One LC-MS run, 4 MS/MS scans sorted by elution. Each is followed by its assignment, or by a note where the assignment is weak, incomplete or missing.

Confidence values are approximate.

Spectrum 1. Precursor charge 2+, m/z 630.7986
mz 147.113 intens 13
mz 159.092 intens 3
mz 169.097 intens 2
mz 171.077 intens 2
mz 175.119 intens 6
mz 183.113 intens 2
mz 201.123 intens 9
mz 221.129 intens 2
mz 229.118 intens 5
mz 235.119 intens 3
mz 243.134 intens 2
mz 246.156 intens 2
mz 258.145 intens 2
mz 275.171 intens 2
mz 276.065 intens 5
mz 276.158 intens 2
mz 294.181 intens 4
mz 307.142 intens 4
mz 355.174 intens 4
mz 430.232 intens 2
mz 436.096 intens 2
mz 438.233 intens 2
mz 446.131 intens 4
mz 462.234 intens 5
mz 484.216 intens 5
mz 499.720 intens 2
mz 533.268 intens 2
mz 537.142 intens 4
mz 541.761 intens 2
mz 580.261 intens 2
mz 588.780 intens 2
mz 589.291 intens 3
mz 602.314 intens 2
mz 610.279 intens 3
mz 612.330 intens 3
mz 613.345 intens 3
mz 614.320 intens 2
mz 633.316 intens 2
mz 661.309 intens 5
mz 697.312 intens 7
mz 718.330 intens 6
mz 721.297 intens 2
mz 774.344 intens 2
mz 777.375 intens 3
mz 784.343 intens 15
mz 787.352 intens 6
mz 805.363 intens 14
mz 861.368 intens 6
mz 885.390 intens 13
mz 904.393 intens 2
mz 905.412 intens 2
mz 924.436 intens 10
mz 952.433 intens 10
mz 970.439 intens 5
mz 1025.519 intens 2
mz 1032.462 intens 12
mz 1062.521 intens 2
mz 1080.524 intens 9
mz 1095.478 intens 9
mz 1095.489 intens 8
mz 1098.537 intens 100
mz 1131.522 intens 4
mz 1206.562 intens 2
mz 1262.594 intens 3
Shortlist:
* EKGSGGSGGGSQPR (unlikely)
Ions assigned:
175.119 y_1
258.145 b_2
774.344 b_10
861.368 b_11
Likely co-fragmented peptide: C[+57.0215]DC[+57.0215]TPC[+57.0215]GTEAC[+57.0215]DPHSGHC[+57.0215]LC[+57.0215]K, charge 4, m/z 631.23; its peaks: y_1 147.113, b_2 276.065, y_2 307.142, b_3 436.096, b_4 537.142, y_4 580.261, y_9 1095.478

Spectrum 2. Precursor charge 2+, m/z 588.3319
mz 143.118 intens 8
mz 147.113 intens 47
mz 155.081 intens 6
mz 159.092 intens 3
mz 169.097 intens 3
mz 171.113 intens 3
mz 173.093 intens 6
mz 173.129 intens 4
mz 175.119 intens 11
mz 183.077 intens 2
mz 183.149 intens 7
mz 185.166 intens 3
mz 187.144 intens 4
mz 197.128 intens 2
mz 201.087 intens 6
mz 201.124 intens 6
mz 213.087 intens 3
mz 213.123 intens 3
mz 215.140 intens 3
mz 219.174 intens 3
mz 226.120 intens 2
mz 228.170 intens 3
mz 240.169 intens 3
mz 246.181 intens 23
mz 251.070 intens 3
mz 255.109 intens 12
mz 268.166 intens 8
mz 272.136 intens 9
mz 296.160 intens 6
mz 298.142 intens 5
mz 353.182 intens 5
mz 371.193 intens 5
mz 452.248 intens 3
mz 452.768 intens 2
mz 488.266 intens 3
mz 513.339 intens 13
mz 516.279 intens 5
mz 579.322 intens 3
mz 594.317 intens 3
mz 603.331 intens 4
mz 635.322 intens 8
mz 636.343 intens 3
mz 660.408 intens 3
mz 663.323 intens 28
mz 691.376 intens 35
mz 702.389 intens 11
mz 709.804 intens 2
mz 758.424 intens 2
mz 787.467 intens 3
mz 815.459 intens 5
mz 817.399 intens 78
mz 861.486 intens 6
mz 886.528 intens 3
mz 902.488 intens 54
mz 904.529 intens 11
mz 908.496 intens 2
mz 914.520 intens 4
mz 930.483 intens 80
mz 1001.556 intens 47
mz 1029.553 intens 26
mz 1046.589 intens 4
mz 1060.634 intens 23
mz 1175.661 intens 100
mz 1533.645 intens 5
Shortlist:
* DRPFFPGLVK (confident)
PTMs: none; Elemental formula: C57H86N14O13
Ions assigned:
147.113 y_1
246.181 y_2
513.339 y_5
660.408 y_6
904.529 y_8
452.768 y_8++
1060.634 y_9
272.136 b_2
663.323 b_5
817.399 b_7
930.483 b_8
1029.553 b_9
228.170 y_2-H2O
255.109 b_2-NH3
902.488 a_8
1001.556 a_9
579.322 p-H2O++
1175.661 p
143.118 internal GL-CO
155.081 internal PG
171.113 internal GL
268.166 internal PGL

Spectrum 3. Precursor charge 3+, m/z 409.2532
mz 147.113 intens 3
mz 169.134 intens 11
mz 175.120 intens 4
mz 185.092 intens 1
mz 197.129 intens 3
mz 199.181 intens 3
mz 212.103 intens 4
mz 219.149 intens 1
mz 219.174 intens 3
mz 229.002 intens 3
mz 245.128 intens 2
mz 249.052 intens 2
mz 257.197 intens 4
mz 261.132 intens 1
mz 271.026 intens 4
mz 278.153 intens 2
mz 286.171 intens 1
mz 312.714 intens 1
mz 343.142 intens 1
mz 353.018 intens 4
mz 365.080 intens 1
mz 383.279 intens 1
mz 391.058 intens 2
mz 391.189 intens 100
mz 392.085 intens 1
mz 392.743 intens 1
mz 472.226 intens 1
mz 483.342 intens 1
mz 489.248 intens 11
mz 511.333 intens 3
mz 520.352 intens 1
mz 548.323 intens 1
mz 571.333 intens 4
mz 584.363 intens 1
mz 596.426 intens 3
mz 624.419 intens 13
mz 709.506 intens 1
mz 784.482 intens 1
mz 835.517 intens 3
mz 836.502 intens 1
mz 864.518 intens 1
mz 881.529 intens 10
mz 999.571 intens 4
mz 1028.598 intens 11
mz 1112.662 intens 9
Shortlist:
* LLRLQLPNMK (confident)
PTMs: none; Elemental formula: C55H100N16O13S
Ions assigned:
147.113 y_1
278.153 y_2
489.248 y_4
245.128 y_4++
999.571 y_8
1112.662 y_9
383.279 b_3
624.419 b_5
312.714 b_5++
472.226 y_4-NH3
548.323 y_9-NH3++
199.181 a_2
596.426 a_5
343.142 internal PNM
511.333 internal LRLQ

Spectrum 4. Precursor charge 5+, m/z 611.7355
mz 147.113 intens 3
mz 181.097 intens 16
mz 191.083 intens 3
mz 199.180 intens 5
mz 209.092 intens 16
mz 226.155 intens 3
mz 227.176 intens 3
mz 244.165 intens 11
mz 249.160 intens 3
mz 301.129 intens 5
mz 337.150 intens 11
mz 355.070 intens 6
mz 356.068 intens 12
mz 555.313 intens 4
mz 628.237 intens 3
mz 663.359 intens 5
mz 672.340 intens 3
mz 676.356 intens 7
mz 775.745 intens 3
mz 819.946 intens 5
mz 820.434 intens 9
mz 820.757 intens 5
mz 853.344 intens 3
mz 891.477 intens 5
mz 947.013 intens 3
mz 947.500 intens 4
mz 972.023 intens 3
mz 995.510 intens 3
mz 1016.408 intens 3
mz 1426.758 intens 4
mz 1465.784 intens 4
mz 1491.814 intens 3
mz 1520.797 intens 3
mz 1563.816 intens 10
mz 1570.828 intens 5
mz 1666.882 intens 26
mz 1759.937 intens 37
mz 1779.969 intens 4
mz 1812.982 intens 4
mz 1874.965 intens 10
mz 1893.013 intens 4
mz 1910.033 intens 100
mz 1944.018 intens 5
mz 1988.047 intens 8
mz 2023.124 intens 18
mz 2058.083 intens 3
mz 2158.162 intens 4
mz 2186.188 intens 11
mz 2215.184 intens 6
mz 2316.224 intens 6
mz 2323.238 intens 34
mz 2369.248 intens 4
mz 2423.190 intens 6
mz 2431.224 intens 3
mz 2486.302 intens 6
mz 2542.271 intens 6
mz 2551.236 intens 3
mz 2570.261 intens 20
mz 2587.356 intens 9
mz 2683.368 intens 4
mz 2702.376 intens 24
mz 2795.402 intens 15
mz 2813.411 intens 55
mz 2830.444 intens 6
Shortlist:
* LLEAQIATGGIIDPVHSHRVPVDVAYQR (probable)
PTMs: none; Elemental formula: C136H220N40O40
Ions assigned:
947.500 y_8
1426.758 y_12
1563.816 y_13
1759.937 y_15
1874.965 y_16
1988.047 y_17
663.359 y_17+++
2158.162 y_19
2215.184 y_20
2316.224 y_21
227.176 b_2
555.313 b_5
2369.248 y_22-H2O
199.180 a_2
Likely co-fragmented peptide: EPQDTYHYLPFSLPHRRPHFFFPK, charge 5, m/z 612.11; its peaks: y_1 147.113, y_2 244.165, y_14 1812.982, y_15 1910.033, y_16 2023.124, y_17 2186.188, y_18 2323.238, y_19 2486.302, y_20 2587.356, y_21 2702.376, y_22 2830.444

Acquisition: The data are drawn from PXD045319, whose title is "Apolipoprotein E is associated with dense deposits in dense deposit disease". The sample was prepared from Homo sapiens. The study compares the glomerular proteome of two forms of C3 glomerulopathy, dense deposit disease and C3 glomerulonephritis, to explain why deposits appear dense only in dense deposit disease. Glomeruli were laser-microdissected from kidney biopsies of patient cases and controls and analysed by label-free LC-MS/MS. Sample details: material: laser-microdissected glomeruli (FFPE kidney biopsy); clinical group: C3 glomerulonephritis. The protease here was trypsin.